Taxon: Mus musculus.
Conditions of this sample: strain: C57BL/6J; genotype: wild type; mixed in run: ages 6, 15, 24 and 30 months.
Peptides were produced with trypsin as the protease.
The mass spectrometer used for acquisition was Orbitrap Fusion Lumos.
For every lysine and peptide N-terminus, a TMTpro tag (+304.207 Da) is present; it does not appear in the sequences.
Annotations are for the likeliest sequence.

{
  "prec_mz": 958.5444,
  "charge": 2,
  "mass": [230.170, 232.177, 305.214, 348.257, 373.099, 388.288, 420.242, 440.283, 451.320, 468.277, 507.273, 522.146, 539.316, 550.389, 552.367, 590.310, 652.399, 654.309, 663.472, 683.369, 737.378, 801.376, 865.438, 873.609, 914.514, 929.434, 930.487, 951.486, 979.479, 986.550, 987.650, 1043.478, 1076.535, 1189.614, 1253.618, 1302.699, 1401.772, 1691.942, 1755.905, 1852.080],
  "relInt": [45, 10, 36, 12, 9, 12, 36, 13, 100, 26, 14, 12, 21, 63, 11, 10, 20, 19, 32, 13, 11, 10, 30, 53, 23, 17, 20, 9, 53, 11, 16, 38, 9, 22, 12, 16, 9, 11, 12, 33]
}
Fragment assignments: 305.214 = cleaved tag, 420.242 = b1, 451.320 = y1, 507.273 = b2, 550.389 = y2, 590.310 = b3-CH4SO, 654.309 = b3, 663.472 = y3, 737.378 = b4-CH4SO, 801.376 = b4, 865.438 = b5-CH4SO, 873.609 = y5, 929.434 = b5, 979.479 = b6-CH4SO, 987.650 = y6, 1043.478 = b6, 1076.535 = b7-CH4SO, 1189.614 = b8-CH4SO, 1253.618 = b8, 1302.699 = b9-CH4SO, 1401.772 = b10-CH4SO
Leading candidate: DSM(ox)FQNPLIVK (secure, 99%)
Modified residues: oxidation on M3 | Calculated mass: 1915.0734 Da | Precursor mass error: +0.4 ppm | Bond coverage: 9 of 10 | Measured neutral mass: 1915.074 Da